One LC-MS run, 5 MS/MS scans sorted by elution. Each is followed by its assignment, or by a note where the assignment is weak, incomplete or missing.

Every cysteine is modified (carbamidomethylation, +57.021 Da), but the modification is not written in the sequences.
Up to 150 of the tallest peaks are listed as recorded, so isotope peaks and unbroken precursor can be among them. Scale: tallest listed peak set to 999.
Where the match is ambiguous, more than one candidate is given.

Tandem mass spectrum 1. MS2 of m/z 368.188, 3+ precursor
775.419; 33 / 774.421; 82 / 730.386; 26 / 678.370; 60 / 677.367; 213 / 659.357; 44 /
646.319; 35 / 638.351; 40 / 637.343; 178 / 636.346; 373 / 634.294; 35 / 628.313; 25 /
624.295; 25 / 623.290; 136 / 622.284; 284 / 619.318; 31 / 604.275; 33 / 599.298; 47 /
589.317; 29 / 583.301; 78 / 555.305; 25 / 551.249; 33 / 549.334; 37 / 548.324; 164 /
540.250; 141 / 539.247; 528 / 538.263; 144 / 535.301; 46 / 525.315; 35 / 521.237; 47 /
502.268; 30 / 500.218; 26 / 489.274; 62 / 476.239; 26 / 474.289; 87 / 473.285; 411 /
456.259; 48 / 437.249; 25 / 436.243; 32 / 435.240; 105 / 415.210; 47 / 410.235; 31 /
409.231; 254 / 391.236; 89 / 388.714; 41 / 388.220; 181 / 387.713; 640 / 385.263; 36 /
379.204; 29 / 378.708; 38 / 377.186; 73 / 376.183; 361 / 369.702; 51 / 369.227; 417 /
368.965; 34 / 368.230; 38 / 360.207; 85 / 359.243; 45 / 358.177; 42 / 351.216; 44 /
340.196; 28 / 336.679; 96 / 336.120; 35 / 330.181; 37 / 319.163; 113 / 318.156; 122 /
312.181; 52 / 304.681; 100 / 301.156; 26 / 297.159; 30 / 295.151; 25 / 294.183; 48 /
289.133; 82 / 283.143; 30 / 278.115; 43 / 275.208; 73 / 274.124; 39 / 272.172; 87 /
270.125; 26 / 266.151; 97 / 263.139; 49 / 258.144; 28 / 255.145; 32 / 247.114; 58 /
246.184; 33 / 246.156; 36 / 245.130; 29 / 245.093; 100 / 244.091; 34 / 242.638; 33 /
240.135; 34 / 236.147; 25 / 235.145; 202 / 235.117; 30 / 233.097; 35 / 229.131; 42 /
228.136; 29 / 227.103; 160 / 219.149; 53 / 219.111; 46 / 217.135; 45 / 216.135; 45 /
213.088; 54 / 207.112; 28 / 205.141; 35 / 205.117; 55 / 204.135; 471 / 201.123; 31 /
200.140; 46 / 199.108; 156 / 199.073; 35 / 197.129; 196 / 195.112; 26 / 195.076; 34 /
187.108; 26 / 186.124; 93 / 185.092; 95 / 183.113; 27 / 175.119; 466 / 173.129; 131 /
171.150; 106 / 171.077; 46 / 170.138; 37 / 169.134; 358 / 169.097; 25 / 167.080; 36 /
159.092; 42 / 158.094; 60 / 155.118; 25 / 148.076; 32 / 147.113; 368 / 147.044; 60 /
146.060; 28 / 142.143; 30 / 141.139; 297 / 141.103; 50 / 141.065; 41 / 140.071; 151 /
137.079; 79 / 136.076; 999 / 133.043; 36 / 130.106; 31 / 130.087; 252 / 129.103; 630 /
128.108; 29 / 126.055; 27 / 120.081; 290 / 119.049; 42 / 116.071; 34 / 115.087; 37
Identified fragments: no assignments
Interpretation: unassigned

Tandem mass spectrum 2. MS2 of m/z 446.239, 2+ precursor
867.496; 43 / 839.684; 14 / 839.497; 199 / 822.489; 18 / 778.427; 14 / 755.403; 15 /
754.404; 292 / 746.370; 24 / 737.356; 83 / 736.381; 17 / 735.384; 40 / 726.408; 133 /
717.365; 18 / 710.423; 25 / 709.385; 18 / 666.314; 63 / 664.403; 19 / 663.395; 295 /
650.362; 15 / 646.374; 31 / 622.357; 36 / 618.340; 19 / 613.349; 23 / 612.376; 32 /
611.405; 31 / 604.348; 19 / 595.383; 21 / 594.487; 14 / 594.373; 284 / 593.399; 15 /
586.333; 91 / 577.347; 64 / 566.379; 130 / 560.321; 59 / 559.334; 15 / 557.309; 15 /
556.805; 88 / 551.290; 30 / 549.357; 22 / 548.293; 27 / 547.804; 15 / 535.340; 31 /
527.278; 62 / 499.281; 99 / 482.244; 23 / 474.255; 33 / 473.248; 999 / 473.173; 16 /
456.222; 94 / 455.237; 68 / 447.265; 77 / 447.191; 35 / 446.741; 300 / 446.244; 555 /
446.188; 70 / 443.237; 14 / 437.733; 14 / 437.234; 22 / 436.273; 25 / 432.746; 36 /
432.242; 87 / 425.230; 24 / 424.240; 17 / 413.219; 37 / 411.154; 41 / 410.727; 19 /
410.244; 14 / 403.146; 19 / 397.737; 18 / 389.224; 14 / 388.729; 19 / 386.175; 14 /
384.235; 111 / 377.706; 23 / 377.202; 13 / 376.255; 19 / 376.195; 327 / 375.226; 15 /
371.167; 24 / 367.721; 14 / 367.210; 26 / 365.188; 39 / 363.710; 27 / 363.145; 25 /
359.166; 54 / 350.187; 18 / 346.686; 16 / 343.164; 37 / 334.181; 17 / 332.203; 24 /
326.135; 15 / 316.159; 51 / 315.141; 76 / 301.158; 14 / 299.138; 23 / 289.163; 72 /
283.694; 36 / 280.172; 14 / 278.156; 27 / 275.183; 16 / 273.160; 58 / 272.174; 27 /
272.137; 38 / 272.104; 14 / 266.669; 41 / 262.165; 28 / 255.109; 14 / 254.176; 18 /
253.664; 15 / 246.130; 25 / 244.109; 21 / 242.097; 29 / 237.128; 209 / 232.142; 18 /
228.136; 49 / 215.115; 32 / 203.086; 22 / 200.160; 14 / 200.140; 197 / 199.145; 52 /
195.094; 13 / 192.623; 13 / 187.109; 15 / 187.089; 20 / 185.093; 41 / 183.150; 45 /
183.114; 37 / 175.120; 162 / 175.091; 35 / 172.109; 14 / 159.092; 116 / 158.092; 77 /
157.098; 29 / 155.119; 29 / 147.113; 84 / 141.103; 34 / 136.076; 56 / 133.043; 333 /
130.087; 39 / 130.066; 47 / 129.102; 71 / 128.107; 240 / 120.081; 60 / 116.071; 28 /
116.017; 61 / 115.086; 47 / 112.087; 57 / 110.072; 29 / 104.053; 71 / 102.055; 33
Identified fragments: no assignments
Interpretation: unknown

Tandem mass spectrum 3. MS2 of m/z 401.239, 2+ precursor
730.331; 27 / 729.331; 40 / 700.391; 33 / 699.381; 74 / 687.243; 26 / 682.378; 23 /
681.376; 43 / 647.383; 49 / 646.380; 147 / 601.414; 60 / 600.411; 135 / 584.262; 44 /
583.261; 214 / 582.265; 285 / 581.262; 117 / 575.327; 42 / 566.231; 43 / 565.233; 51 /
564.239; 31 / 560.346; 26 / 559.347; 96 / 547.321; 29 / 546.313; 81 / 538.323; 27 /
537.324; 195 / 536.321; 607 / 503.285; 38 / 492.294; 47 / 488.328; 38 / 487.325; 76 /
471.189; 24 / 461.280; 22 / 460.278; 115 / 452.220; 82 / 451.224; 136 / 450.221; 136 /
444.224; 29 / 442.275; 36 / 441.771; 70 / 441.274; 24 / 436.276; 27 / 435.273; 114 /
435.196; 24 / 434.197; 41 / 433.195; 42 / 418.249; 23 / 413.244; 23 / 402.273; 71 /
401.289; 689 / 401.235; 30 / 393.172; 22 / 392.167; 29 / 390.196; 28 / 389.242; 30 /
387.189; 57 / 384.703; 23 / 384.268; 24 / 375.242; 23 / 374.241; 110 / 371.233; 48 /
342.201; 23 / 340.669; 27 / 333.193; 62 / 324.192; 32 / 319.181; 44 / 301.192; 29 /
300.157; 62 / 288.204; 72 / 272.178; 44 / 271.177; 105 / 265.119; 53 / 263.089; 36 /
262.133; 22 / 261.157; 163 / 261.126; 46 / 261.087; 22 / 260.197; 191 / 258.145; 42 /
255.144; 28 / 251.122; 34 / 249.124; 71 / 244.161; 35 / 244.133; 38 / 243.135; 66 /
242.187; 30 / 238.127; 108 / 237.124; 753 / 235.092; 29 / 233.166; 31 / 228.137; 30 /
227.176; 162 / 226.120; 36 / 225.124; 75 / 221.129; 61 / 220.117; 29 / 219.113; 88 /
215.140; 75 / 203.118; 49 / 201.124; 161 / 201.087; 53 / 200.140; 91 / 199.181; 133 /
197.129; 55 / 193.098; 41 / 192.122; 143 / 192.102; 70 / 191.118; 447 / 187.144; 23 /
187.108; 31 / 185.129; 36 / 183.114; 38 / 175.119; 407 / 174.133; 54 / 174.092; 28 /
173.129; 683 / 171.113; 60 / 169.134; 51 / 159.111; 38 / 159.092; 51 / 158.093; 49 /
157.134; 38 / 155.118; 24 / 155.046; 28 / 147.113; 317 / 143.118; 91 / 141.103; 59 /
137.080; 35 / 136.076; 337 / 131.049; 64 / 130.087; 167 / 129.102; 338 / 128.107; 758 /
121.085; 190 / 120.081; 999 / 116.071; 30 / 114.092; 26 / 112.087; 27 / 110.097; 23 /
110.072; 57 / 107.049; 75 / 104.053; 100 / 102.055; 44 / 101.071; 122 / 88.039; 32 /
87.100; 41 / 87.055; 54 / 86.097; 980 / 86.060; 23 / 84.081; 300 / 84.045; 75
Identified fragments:
- 147.113: y1 +K
- 260.197: y2 +L
- 389.242: y3 +E
- 460.278: y4 +A
- 227.176: b2 +LL
- 342.201: b3 +D
- 413.244: b4 +A
- 129.102: y1-H2O
- 130.087: y1-NH3
- 242.187: y2-H2O
- 371.233: y3-H2O
- 324.192: b3-H2O
- 199.181: a2
- 84.045: imm. E-H2O
- 84.081: imm. K-NH3
- 86.097: imm. L/I
- 88.039: imm. D
- 102.055: imm. E
- 87.100: imm. L/I isotope
- 461.280: y4 isotope
Interpretation: LLDAELK (confidence 70%); else LEDLALK (confidence 10%); else LLDEAIK (confidence 5%)

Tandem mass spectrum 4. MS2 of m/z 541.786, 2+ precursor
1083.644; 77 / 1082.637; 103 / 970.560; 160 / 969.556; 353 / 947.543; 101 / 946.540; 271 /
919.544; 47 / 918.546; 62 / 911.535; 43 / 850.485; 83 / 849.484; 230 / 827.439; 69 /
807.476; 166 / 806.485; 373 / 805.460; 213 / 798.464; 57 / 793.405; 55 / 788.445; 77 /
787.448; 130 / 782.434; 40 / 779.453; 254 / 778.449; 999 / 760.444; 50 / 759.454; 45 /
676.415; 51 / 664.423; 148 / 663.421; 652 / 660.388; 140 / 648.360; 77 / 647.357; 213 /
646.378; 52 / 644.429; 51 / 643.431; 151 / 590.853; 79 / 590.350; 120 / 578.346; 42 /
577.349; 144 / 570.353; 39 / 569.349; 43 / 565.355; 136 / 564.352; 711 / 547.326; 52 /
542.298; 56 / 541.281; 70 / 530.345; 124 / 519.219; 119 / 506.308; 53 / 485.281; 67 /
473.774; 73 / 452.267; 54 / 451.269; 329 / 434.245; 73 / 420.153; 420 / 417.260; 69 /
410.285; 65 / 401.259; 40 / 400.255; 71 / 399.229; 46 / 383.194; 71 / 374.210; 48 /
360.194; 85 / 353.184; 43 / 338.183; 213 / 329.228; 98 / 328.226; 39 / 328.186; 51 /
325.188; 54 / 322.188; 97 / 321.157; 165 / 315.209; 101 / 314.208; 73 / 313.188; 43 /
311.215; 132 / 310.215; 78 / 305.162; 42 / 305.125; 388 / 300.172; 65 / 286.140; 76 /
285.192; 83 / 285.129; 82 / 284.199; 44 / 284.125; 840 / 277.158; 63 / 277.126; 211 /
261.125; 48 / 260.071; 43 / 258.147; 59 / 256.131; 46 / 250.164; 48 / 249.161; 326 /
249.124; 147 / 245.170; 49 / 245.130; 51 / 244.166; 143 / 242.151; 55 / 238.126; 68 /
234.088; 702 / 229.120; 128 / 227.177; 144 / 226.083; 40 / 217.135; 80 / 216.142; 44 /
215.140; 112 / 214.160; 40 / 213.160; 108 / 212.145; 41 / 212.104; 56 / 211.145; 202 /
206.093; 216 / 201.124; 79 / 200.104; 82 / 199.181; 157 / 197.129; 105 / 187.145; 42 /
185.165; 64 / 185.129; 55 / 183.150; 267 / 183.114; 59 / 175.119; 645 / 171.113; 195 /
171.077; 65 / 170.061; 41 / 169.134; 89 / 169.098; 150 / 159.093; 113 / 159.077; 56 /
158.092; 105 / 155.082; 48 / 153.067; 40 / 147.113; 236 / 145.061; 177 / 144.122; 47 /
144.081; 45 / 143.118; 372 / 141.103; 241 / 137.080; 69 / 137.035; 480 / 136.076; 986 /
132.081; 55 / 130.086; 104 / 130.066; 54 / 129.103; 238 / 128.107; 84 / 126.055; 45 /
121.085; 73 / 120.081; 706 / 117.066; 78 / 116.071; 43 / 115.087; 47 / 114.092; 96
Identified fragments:
- 175.119: y1 +R
- 338.183: y2 +Y
- 451.269: y3 +L
- 564.352: y4 +L
- 185.129: b2 +IA
- 158.092: y1-NH3
- 321.157: y2-NH3
- 434.245: y3-NH3
- 547.326: y4-NH3
- 793.405: y6-H2O
- 244.166: a3
- 136.076: imm. Y
- 137.080: imm. Y isotope
- 245.170: a3 isotope
- 565.355: y4 isotope
Interpretation: IASCSLLYR (confidence 75%)

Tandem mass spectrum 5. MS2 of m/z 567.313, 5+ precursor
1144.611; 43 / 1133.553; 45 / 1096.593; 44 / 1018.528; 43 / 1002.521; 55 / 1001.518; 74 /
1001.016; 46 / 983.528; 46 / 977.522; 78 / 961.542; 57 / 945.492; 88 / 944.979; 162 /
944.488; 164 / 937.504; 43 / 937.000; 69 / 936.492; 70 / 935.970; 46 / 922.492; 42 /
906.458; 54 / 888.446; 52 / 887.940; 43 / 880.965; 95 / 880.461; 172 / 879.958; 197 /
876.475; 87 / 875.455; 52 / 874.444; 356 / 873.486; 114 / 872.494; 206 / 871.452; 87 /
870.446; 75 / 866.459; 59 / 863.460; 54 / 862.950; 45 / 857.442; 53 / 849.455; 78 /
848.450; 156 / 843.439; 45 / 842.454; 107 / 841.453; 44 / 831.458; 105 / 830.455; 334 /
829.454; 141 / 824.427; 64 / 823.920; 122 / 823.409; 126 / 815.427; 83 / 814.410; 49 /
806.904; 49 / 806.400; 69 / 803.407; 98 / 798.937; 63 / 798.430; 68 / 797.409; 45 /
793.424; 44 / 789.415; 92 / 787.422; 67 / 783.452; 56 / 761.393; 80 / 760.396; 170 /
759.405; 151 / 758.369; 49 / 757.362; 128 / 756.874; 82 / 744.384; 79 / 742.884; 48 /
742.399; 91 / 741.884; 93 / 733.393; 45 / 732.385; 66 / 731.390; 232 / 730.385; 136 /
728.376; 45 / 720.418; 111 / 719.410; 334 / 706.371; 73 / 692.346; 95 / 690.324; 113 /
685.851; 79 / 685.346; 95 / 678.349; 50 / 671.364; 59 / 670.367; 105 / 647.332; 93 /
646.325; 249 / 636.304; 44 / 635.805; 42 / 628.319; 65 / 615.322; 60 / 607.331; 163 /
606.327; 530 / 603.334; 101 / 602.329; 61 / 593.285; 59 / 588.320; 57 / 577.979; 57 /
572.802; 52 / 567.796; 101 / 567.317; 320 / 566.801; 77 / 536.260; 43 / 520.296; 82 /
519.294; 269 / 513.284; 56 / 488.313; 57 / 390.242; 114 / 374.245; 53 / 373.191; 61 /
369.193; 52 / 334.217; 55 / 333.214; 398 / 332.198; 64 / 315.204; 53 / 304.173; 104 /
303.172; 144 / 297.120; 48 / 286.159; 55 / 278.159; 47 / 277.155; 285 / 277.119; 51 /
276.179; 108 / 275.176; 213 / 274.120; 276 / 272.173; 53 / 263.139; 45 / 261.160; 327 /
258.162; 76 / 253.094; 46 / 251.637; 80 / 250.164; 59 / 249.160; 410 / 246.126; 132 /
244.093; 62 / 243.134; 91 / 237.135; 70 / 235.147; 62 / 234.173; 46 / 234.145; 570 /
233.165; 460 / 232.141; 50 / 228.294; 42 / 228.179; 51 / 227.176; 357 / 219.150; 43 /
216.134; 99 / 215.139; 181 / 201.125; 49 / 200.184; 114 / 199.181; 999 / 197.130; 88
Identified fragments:
- 234.145: y2 +SK
- 333.214: y3 +V
- 519.294: y4 +W
- 606.327: y5 +S
- 719.410: y6 +L
- 848.450: y7 +E
- 961.542: y8 +L
- 744.384: y18+++
- 227.176: b2 +II
- 390.242: b3 +Y
- 983.528: b8
- 670.367: b11++ +LKD
- 936.492: b15++
- 216.134: y2-H2O
- 315.204: y3-H2O
- 251.637: y4-NH3++
- 588.320: y5-H2O
- 863.460: b14-NH3++
- 199.181: a2
- 373.191: internal SWV
- 513.284: internal YLVH
- 200.184: a2 isotope
- 228.179: b2 isotope
- 235.147: y2 isotope
- 334.217: y3 isotope
- 520.296: y4 isotope
- 607.331: y5 isotope
- 720.418: y6 isotope
- 849.455: y7 isotope
- 937.000: b15++ isotope
- 937.504: b15++ 2nd isotope
Interpretation: IIYLVHDELKDKQFELELSWVSK (confidence 99%)
Looks chimeric with: FIALWENNK, charge 2, m/z 567.80; its peaks: b2 261.160, b3 332.198, y5 690.324, y6 803.407, b7 874.444

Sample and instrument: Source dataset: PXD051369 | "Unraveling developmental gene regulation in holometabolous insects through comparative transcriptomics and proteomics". Species of origin: Bombyx mori. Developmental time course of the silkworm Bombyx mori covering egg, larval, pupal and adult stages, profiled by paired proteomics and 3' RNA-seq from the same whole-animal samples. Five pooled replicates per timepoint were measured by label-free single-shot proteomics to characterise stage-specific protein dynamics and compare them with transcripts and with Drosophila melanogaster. Proteolysis was carried out with trypsin. Acquisition: HCD on Orbitrap Exploris 480.